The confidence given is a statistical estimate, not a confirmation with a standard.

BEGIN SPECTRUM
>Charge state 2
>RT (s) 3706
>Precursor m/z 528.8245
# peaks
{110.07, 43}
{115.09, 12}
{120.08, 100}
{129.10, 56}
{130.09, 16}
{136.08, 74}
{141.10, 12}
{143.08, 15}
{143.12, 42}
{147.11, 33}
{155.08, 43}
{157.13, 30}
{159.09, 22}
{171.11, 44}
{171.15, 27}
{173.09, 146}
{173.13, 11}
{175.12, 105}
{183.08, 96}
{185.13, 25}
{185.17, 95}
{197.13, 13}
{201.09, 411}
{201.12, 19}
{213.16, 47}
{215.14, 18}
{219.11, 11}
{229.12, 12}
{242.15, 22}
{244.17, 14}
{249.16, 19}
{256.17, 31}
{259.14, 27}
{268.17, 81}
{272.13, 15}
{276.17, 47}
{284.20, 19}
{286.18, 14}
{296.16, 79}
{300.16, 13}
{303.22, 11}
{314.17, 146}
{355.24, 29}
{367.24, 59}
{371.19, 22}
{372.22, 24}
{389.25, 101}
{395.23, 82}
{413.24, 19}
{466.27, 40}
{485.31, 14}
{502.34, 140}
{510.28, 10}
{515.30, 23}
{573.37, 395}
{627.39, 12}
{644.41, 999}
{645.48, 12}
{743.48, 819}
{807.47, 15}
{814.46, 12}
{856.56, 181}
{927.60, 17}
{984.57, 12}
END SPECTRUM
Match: EAIVAALLTR, near certain, 99%
PTMs: none; Precursor error: +0.5 ppm; Matched intensity: 85%; Bonds covered: 9 of 9; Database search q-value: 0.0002; Source protein: Probable ATP-dependent RNA helicase DDX27 (DDX27, Q96GQ7); Position in protein: 420-429; Neutral mass: 1055.634 Da
Ions assigned: [(115.09, "AA-28 internal"), (143.08, "AA internal"), (143.12, "VA-28 internal"), (157.13, "AI-28 internal"), (171.11, "VA internal"), (173.09, "a2"), (175.12, "y1"), (183.08, "b2-18"), (185.13, "AI internal"), (185.17, "IV-28 internal"), (197.13, "LT-18 internal"), (201.09, "b2"), (213.16, "IV internal"), (215.14, "LT internal"), (242.15, "VAA internal"), (256.17, "AAL internal"), (259.14, "y2-17"), (276.17, "y2"), (284.20, "AIV internal"), (286.18, "a3"), (296.16, "b3-18"), (314.17, "b3"), (355.24, "AIVA internal"), (372.22, "y3-17"), (389.25, "y3"), (395.23, "b4-18"), (413.24, "b4"), (466.27, "b5-18"), (485.31, "y4-17"), (502.34, "y4"), (573.37, "y5"), (627.39, "y6-17"), (644.41, "y6"), (743.48, "y7"), (856.56, "y8"), (927.60, "y9")]

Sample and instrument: The sample is from Homo sapiens. The sample: strain: HSkMC; material: skeletal muscle cells; genotype: overexpression of Flag-tagged cFeimin; treatment: adenoviral infection; bait Flag-cFeimin; time: 48 h differentiation; extract: anti-Flag (DYKDDDK) agarose pull-down; fraction: gel region 50-75 kDa. Proteolysis: trypsin. These are HCD spectra acquired on Orbitrap Fusion.